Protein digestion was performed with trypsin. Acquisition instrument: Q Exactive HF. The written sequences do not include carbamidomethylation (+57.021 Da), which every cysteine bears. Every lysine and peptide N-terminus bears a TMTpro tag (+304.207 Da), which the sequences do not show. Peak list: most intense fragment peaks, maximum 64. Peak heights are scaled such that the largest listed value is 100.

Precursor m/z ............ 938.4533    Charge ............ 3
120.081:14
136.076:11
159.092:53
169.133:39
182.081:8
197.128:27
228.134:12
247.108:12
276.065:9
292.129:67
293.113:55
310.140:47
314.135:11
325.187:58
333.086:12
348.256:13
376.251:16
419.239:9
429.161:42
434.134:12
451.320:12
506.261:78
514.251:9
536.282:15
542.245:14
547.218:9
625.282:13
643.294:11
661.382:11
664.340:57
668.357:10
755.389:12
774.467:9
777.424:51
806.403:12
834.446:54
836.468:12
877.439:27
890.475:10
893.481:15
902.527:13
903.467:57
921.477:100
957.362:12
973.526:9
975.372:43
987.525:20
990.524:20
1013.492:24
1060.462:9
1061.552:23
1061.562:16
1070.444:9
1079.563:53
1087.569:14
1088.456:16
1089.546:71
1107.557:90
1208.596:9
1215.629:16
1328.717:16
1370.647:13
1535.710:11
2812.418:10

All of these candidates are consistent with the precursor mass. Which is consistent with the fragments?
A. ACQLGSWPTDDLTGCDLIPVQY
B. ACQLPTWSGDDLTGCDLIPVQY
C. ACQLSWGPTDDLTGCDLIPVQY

A fits best.

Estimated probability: 99%
Marked peaks: b6 (921.477); b7 (1107.557); y4 (506.261); b7-H2O (1089.546); y2-H2O (292.129); int. PVQ (325.187); b3 (664.340); b6-H2O (903.467); y2-NH3 (293.113); b5 (834.446); immonium W (159.092); a7 (1079.563); b4 (777.424); y2 (310.140); int. PTDD (429.161); int. PV-CO (169.133); int. PV (197.128); b1 (376.251); a6 (893.481); b2 (536.282); int. PTDDL (542.245); a1 (348.256); int. GCD (333.086); int. TGCD (434.134); int. VQ (228.134); b11 (1535.710); int. PTD (314.135); int. PTDDLT (643.294); immonium Y (136.076); int. CD (276.065); y1 (182.081)